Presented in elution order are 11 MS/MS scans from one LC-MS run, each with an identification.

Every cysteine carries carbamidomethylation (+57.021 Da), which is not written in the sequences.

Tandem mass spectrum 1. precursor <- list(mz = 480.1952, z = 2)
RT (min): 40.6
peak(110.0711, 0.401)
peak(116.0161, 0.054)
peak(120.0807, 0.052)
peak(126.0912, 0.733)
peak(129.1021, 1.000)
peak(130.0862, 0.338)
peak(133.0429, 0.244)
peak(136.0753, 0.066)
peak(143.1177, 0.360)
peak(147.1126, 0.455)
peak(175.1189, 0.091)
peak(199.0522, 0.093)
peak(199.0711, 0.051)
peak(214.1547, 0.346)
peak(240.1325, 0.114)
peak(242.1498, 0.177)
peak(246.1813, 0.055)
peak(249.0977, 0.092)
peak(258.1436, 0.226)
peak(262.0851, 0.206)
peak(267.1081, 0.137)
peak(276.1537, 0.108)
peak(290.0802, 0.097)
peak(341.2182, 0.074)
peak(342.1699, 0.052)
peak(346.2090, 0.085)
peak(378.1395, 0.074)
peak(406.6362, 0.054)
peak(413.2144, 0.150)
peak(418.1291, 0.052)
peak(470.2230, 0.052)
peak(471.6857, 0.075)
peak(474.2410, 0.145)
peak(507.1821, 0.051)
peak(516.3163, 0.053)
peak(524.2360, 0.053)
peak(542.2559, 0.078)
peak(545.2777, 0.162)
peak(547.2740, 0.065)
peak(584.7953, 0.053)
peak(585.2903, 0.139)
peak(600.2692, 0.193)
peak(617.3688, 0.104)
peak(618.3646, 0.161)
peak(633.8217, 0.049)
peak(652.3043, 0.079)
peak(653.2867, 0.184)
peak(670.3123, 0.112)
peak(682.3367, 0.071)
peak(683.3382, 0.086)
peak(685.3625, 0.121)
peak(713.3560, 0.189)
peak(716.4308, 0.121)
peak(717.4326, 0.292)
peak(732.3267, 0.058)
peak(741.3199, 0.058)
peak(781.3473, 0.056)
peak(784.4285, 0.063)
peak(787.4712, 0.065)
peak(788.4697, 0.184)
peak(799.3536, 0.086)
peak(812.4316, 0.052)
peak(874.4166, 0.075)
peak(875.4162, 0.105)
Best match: CEQEHEK, almost certain
Modifications: only the fixed ones | Chemical formula: C37H58N12O16S | Intensity explained: 41% | From protein: Heat shock protein 105 kDa (Hsph1, Q61699) | Measured neutral mass: 958.376 Da | Specificity: one end was not made by the enzyme
Ion assignments:
* 147.1126 = y1
* 276.1537 = y2
* 413.2144 = y3
* 542.2559 = y4
* 670.3123 = y5
* 799.3536 = y6
* 290.0802 = b2
* 129.1021 = y1-18
* 130.0862 = y1-17
* 258.1436 = y2-18
* 652.3043 = y5-18
* 653.2867 = y5-17
* 781.3473 = y6-18
* 133.0429 = a1
* 262.0851 = a2
* 471.6857 = precursor-17(2+)
* 110.0711 = Imm-H

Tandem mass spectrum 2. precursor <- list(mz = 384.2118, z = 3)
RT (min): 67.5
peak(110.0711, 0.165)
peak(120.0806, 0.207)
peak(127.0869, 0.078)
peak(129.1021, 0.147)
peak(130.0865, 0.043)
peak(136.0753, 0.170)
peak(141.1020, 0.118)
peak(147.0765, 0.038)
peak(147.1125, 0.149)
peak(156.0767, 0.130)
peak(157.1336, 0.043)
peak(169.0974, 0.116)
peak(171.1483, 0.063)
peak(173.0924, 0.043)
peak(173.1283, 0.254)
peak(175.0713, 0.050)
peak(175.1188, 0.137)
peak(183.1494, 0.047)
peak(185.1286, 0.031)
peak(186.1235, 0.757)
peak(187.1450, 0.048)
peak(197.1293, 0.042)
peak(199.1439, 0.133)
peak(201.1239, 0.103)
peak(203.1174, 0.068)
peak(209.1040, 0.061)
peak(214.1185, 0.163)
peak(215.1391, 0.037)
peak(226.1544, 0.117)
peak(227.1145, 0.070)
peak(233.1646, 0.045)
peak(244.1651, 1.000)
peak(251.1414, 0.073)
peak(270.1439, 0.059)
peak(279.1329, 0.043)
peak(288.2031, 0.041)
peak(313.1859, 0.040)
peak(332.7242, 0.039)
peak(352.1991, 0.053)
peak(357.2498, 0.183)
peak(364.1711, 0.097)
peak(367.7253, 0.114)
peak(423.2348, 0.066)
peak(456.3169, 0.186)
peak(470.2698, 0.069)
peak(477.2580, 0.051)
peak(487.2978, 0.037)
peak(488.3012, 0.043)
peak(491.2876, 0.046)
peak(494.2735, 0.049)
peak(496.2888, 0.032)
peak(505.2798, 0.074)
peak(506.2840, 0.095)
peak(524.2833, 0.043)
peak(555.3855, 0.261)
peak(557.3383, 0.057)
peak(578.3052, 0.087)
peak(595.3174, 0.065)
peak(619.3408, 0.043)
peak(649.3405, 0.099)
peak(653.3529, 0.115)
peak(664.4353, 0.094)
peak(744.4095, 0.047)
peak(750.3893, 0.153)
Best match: ISSLTATLHAH, almost certain
Modifications: none | Chemical formula: C50H83N15O16 | Intensity explained: 19% | From protein: Nucleolar protein 12 (Nol12, Q8BG17) | Measured neutral mass: 1149.614 Da | Specificity: one end was not made by the enzyme
Ion assignments:
* 156.0767 = y1
* 227.1145 = y2
* 364.1711 = y3
* 477.2580 = y4
* 578.3052 = y5
* 649.3405 = y6
* 750.3893 = y7
* 201.1239 = b2
* 209.1040 = y2-18
* 423.2348 = y8-18(2+)
* 270.1439 = b3-18
* 173.1283 = a2
* 110.0711 = Imm-H

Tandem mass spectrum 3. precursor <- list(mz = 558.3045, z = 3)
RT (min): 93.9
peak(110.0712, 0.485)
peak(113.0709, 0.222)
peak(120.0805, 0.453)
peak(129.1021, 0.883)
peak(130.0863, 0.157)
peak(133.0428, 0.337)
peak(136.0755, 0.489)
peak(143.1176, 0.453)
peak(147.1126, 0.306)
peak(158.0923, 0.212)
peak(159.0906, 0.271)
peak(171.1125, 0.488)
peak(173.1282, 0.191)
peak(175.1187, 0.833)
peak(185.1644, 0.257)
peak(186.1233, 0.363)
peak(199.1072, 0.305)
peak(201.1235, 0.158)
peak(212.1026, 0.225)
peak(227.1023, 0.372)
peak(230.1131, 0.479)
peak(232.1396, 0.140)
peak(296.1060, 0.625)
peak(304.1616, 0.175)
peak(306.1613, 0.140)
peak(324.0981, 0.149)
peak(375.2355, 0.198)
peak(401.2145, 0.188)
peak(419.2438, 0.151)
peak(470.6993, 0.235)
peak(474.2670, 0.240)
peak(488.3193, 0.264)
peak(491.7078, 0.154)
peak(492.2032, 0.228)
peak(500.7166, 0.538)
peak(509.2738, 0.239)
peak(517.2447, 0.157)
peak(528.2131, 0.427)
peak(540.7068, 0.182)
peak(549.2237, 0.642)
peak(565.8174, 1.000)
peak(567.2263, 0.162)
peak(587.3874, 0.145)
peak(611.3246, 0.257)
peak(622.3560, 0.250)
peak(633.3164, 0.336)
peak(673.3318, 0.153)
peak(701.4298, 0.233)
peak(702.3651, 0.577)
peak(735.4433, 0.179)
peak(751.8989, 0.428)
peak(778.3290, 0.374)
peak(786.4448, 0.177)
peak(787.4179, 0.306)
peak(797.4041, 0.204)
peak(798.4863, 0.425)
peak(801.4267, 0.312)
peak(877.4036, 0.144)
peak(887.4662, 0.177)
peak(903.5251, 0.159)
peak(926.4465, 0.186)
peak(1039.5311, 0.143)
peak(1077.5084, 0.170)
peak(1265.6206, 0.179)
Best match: VAVSADPNVPNVIVTR plus a sodium ion in place of a proton (+21.982 Da), site not determined, highly likely
From protein: Rho GDP-dissociation inhibitor 1 (Arhgdia, Q99PT1) | Measured neutral mass: 1671.892 Da
Ion assignments:
* 175.1187 = y1
* 375.2355 = y3
* 488.3193 = y4
* 587.3874 = y5
* 701.4298 = y6
* 798.4863 = y7
* 702.3651 = y13(2+)
* 751.8989 = y14(2+)
* 787.4179 = y15(2+)
* 171.1125 = b2
* 158.0923 = y1-17
* 143.1176 = a2

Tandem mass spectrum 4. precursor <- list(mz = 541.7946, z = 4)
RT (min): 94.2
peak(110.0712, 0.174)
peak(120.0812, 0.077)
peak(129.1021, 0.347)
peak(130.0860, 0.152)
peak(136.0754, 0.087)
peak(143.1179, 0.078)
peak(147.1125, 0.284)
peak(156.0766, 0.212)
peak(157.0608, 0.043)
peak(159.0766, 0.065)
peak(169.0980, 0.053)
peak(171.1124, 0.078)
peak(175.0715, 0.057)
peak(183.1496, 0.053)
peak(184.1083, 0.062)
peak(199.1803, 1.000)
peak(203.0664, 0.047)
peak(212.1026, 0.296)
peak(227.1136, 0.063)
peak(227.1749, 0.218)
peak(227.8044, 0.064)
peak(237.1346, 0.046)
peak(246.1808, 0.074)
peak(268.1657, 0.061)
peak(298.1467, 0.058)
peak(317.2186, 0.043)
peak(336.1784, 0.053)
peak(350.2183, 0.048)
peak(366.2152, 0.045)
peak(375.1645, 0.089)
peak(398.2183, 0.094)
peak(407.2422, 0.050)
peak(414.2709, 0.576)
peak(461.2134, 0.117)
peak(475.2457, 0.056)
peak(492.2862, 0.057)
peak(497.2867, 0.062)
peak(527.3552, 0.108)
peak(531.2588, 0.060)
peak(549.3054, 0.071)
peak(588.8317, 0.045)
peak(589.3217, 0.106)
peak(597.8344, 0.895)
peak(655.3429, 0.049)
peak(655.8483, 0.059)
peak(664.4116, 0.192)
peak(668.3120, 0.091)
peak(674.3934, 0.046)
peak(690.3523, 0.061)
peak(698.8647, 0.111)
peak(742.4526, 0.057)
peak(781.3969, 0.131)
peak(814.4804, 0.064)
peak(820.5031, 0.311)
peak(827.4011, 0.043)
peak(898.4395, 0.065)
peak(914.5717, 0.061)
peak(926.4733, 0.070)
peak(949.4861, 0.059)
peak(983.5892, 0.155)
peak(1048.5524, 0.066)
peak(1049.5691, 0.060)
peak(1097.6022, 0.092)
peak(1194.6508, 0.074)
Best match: IFHVTDNAVIKPGTPLYAAH, highly likely
Modifications: none | Chemical formula: C101H154N26O27 | Intensity explained: 14% | From protein: Large ribosomal subunit protein uL3m (Mrpl3, Q99N95) | Measured neutral mass: 2163.149 Da | Specificity: one end was not made by the enzyme
Ion assignments:
* 156.0766 = y1
* 227.1136 = y2
* 298.1467 = y3
* 461.2134 = y4
* 336.1784 = y6(2+)
* 926.4733 = y9
* 398.2183 = b3
* 497.2867 = b4
* 827.4011 = b7
* 898.4395 = b8
* 110.0712 = Imm-H
* 120.0812 = Imm-F
* 136.0754 = Imm-Y

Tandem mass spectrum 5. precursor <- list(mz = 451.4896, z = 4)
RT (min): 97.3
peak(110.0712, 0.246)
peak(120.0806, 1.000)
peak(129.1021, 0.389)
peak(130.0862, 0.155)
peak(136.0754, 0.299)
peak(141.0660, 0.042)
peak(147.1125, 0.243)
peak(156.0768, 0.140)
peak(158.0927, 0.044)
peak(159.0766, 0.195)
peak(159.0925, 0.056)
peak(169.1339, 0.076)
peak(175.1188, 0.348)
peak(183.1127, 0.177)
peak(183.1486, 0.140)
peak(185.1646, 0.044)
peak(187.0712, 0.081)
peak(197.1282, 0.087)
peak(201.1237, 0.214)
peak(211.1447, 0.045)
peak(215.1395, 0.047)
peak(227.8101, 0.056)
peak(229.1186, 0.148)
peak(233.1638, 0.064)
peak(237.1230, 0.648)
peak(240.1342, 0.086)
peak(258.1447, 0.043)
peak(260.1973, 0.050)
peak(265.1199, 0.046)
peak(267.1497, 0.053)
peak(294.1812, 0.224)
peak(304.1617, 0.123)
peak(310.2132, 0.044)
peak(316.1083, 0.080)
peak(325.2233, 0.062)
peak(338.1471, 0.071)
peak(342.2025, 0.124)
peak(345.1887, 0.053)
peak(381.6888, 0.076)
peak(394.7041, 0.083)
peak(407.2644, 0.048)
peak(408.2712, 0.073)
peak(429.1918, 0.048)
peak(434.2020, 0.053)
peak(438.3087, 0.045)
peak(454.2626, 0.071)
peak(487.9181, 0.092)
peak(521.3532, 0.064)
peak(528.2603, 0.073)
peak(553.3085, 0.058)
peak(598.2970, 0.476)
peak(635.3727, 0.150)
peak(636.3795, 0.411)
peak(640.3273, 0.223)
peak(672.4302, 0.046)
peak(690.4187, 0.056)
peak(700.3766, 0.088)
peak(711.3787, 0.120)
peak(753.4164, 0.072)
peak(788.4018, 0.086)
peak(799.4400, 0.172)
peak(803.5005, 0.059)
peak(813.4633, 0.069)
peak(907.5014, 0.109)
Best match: EVLADRPLFPHVLCH, highly likely
Modifications: only the fixed ones | Chemical formula: C82H127N23O21S | Intensity explained: 24% | From protein: Heterogeneous nuclear ribonucleoprotein U (Hnrnpu, Q8VEK3) | Measured neutral mass: 1801.929 Da | Specificity: one end was not made by the enzyme
Ion assignments:
* 156.0768 = y1
* 316.1083 = y2
* 429.1918 = y3
* 381.6888 = y6(2+)
* 487.9181 = y12(3+)
* 229.1186 = b2
* 342.2025 = b3
* 201.1237 = a2
* 110.0712 = Imm-H
* 120.0806 = Imm-F

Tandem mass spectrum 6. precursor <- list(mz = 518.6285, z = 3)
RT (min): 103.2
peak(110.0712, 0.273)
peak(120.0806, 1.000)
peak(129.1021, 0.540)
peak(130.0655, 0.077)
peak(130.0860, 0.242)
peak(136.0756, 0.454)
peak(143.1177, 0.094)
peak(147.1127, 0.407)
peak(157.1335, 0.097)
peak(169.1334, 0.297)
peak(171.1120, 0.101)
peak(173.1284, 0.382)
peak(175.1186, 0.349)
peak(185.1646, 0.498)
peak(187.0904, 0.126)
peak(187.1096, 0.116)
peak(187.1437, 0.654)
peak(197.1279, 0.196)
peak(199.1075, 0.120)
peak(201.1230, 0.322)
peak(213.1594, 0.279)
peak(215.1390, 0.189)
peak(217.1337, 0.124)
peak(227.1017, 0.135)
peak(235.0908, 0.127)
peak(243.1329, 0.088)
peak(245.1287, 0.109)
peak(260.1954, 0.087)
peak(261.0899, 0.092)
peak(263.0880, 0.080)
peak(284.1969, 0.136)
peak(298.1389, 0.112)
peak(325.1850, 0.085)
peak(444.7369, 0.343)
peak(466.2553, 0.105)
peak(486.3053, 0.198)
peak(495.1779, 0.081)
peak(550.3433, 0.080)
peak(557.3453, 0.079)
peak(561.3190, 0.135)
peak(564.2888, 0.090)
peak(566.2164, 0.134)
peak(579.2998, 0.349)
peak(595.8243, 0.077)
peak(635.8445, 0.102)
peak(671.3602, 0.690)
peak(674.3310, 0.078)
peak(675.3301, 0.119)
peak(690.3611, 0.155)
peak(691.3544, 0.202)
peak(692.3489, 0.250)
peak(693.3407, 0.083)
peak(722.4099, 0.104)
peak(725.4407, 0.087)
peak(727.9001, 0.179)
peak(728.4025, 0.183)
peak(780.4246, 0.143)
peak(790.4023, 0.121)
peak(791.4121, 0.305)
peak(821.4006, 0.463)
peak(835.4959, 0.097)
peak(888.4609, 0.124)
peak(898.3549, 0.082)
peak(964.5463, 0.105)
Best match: VLALPEPSPAAPTLR with a sodium ion in place of a proton (+21.982 Da) (unlocalised), highly likely
From protein: Plectin (Plec, Q9QXS1) | Measured neutral mass: 1552.864 Da
Ion assignments:
* 175.1186 = y1
* 486.3053 = y4
* 557.3453 = y5
* 725.4407 = y7
* 579.2998 = y11(2+)
* 635.8445 = y12(2+)
* 671.3602 = y13(2+)
* 727.9001 = y14(2+)
* 213.1594 = b2
* 284.1969 = b3
* 185.1646 = a2
* 728.4025 = y14(2+) 13C

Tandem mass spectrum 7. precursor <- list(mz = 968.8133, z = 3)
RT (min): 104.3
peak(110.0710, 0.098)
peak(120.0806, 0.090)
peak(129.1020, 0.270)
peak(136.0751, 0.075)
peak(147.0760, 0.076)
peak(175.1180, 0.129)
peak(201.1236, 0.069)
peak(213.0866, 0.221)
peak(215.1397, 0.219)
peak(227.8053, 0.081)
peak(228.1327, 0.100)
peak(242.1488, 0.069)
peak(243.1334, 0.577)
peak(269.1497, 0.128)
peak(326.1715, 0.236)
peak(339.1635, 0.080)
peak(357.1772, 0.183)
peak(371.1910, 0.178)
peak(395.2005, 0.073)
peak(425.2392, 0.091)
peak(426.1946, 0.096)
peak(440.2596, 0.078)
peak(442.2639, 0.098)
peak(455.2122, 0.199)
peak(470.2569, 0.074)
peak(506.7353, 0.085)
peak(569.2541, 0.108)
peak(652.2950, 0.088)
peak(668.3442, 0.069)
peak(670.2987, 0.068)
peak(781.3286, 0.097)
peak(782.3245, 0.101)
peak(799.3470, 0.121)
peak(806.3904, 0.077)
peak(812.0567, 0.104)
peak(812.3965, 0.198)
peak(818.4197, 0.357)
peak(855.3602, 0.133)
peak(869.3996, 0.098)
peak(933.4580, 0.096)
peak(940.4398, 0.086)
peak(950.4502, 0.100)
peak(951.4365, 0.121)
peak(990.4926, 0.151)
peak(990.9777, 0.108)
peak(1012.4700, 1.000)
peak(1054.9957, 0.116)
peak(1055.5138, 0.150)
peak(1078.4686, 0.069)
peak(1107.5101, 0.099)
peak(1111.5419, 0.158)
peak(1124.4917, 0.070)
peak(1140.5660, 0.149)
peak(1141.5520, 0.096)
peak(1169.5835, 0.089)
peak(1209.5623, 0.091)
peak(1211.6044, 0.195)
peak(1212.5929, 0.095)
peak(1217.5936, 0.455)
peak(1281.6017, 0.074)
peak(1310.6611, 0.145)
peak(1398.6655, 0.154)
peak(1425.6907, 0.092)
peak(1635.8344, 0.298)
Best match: IEVGAPDLENTEPIDVAKPCSPMPAPR isolated at M+1, almost certain
Modifications: only the fixed ones | Chemical formula: C125H203N33O42S2 | Intensity explained: 62% | From protein: Anillin (Anln, Q8K298) | Measured neutral mass: 2903.418 Da (M+1 peak)
Ion assignments:
* 175.1180 = y1
* 440.2596 = y4
* 668.3442 = y6
* 1012.4700 = y9
* 506.7353 = y9(2+)
* 1140.5660 = y10
* 1211.6044 = y11
* 1310.6611 = y12
* 1425.6907 = y13
* 1635.8344 = y15
* 818.4197 = y15(2+)
* 933.4580 = y17(2+)
* 990.4926 = y18(2+)
* 1054.9957 = y19(2+)
* 1111.5419 = y20(2+)
* 1217.5936 = y22(2+)
* 1281.6017 = y24(2+)
* 243.1334 = b2
* 470.2569 = b5
* 326.1715 = y6-17(2+)
* 215.1397 = a2
* 442.2639 = a5
* 213.0866 = int. PD
* 228.1327 = int. VGA
* 339.1635 = int. LEN-18
* 357.1772 = int. LEN
* 425.2392 = int. PIDV
* 455.2122 = int. PDLE
* 569.2541 = int. PDLEN
* 670.2987 = int. PDLENT

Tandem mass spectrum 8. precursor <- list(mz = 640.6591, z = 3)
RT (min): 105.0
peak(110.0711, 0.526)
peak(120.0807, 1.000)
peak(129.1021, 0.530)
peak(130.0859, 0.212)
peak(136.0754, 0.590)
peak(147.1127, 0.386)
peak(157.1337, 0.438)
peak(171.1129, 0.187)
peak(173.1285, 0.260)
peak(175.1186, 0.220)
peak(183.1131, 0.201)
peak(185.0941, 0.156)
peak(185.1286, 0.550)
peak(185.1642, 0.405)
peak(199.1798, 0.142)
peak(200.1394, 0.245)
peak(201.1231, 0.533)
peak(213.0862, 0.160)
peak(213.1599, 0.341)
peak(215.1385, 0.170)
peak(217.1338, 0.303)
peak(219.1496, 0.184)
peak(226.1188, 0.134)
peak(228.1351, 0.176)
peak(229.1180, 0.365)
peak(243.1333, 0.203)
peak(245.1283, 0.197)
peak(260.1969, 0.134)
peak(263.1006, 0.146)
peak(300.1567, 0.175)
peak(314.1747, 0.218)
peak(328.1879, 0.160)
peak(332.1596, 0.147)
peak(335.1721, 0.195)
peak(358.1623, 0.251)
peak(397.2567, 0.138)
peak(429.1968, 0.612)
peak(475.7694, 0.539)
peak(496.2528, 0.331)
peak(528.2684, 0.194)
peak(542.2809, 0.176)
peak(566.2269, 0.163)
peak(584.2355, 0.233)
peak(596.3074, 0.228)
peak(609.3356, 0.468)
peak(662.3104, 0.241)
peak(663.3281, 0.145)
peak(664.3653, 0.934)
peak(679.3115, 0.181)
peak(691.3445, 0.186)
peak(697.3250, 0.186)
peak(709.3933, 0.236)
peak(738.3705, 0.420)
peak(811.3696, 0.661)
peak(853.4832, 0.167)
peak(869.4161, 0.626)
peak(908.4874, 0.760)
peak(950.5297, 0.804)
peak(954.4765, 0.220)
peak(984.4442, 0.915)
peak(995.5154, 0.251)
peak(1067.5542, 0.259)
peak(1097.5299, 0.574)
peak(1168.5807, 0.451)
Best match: GSHTNSINISPFPFSSVK isolated at M+1, highly likely
Modifications: none | Chemical formula: C86H131N23O27 | Intensity explained: 29% | From protein: DNA excision repair protein ERCC-6-like (Ercc6l, Q8BHK9) | Measured neutral mass: 1918.955 Da (M+1 peak)
Ion assignments:
* 147.1127 = y1
* 664.3653 = y6
* 908.4874 = y8
* 995.5154 = y9
* 584.2355 = b6
* 697.3250 = b7
* 811.3696 = b8
* 129.1021 = y1-18
* 130.0859 = y1-17
* 566.2269 = b6-18
* 679.3115 = b7-18
* 332.1596 = int. SPF
* 110.0711 = Imm-H
* 120.0807 = Imm-F

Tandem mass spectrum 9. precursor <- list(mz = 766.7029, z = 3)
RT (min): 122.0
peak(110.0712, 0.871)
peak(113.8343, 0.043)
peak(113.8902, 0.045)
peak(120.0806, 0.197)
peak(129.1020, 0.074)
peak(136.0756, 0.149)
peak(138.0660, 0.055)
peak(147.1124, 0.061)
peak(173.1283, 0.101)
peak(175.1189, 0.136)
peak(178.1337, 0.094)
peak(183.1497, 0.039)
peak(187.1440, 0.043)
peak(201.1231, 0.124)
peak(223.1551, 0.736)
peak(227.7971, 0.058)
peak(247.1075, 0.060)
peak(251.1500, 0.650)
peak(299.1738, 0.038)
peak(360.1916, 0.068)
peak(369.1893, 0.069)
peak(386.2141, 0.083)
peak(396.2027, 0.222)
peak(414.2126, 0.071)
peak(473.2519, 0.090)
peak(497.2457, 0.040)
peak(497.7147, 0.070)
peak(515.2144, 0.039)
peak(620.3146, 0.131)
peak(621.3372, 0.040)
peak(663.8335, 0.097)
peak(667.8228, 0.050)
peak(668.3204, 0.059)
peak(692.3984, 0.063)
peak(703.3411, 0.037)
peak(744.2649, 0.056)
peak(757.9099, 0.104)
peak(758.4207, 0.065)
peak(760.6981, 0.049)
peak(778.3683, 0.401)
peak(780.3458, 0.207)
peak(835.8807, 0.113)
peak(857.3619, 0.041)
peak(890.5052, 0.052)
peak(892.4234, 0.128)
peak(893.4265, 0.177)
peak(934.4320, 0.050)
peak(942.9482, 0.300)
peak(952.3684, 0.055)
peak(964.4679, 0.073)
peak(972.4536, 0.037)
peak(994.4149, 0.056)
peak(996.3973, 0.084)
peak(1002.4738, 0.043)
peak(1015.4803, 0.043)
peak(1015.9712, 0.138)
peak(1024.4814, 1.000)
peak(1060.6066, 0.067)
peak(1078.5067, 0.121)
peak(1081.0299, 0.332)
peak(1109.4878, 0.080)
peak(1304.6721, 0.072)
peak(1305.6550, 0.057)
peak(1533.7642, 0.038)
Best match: HLYTLDGGDIINALCFSPNR, carrying a sodium ion in place of a proton (+21.982 Da) at an undetermined site, highly likely
From protein: Small ribosomal subunit protein RACK1 (Rack1, P68040) | Measured neutral mass: 2297.087 Da
Ion assignments:
* 175.1189 = y1
* 386.2141 = y3
* 473.2519 = y4
* 620.3146 = y5
* 780.3458 = y6
* 893.4265 = y7
* 964.4679 = y8
* 1078.5067 = y9
* 1304.6721 = y11
* 778.3683 = y14(2+)
* 835.8807 = y15(2+)
* 892.4234 = y16(2+)
* 942.9482 = y17(2+)
* 1024.4814 = y18(2+)
* 1081.0299 = y19(2+)
* 251.1500 = b2
* 414.2126 = b3
* 994.4149 = b9
* 497.7147 = b9(2+)
* 667.8228 = b12(2+)
* 703.3411 = b13(2+)
* 369.1893 = y3-17
* 934.4320 = y17-17(2+)
* 1015.4803 = y18-18(2+)
* 1015.9712 = y18-17(2+)
* 396.2027 = b3-18
* 497.2457 = b4-18
* 223.1551 = a2
* 760.6981 = precursor-18(3+)
* 299.1738 = int. INA
* 110.0712 = Imm-H
* 120.0806 = Imm-F
* 136.0756 = Imm-Y
* 668.3204 = b12(2+) 13C

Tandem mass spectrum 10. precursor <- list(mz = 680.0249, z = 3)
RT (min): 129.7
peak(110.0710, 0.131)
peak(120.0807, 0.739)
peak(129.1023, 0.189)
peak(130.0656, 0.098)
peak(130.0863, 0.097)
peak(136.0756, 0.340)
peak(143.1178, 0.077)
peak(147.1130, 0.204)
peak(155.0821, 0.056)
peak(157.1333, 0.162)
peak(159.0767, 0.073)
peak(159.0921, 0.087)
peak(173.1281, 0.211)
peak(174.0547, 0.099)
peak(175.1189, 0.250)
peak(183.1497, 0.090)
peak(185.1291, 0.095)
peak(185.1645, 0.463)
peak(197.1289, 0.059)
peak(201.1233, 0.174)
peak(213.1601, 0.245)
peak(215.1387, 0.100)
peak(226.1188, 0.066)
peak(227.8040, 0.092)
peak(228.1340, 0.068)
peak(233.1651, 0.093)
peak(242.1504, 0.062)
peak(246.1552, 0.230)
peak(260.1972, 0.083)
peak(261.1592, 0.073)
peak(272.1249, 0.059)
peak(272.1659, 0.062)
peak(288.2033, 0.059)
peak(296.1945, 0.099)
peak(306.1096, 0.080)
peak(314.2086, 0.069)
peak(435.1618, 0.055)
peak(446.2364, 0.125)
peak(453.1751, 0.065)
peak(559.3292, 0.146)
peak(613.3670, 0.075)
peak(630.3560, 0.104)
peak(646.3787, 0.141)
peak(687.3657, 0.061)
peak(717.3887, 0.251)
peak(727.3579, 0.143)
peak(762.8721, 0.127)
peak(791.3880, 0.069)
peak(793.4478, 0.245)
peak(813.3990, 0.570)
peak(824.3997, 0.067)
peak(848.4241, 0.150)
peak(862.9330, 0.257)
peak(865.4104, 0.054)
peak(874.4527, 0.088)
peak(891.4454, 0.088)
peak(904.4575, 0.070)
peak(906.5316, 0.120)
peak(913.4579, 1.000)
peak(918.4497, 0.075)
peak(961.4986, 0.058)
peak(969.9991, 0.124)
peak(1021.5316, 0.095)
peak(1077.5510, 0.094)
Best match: VLTVTAVQENLMSALAEAR and a sodium ion in place of a proton (+21.982 Da), position not fixed by the fragments, highly likely
From protein: Trifunctional purine biosynthetic protein adenosine-3 (Gart, Q64737) | Measured neutral mass: 2037.053 Da
Ion assignments:
* 175.1189 = y1
* 246.1552 = y2
* 446.2364 = y4
* 630.3560 = y6
* 717.3887 = y7
* 848.4241 = y8
* 961.4986 = y9
* 727.3579 = y13(2+)
* 762.8721 = y14(2+)
* 813.3990 = y15(2+)
* 862.9330 = y16(2+)
* 913.4579 = y17(2+)
* 969.9991 = y18(2+)
* 213.1601 = b2
* 314.2086 = b3
* 1077.5510 = b10
* 904.4575 = y17-18(2+)
* 296.1945 = b3-18
* 185.1645 = a2
* 157.1333 = int. AL-28
* 159.0767 = int. SA
* 173.1281 = int. TV-28
* 185.1291 = int. AL
* 197.1289 = int. LT-18
* 201.1233 = int. TV
* 215.1387 = int. LT
* 228.1340 = int. VQ
* 272.1249 = int. AEA

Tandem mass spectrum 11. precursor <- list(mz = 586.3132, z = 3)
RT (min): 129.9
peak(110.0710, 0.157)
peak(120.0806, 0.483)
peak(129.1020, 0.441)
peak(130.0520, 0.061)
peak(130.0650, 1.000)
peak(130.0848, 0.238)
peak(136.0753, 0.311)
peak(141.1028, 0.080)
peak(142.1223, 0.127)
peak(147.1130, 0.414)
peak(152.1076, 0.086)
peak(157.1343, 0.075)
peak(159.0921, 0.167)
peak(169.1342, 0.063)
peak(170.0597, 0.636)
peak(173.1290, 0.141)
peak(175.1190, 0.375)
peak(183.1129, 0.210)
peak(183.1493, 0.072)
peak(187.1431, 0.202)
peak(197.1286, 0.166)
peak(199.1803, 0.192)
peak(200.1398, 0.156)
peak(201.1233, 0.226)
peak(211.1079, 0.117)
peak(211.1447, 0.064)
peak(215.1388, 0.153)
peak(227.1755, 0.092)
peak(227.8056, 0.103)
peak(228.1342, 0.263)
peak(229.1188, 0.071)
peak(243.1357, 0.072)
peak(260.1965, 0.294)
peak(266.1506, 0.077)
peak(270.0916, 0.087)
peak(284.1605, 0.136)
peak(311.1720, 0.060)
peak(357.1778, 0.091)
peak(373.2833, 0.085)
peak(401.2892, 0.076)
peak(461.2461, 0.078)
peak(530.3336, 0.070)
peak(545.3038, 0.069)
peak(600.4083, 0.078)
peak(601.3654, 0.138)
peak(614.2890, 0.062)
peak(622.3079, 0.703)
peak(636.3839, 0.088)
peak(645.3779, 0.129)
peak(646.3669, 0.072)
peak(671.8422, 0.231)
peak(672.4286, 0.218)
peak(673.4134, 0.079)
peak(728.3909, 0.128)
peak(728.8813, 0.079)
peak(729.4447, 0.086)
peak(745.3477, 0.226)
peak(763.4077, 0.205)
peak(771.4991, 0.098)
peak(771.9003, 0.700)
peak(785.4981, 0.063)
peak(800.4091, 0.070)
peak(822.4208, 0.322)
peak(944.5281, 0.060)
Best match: LTSLVPFVDAFQLER with a sodium ion in place of a proton (+21.982 Da) (unlocalised), highly likely
From protein: Eukaryotic translation initiation factor 3 subunit A (Eif3a, P23116) | Measured neutral mass: 1755.918 Da
Ion assignments:
* 175.1190 = y1
* 545.3038 = y4
* 763.4077 = y6
* 622.3079 = y10(2+)
* 671.8422 = y11(2+)
* 728.3909 = y12(2+)
* 771.9003 = y13(2+)
* 822.4208 = y14(2+)
* 215.1388 = b2
* 197.1286 = b2-18
* 284.1605 = b3-18
* 187.1431 = a2
* 120.0806 = Imm-F

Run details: The sample was obtained from Mus musculus. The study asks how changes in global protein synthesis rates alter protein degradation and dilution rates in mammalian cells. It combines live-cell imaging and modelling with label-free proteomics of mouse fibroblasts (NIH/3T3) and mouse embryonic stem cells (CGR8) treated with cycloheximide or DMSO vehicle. The sample was digested using trypsin. Fragmentation: HCD; instrument: Orbitrap Exploris 480.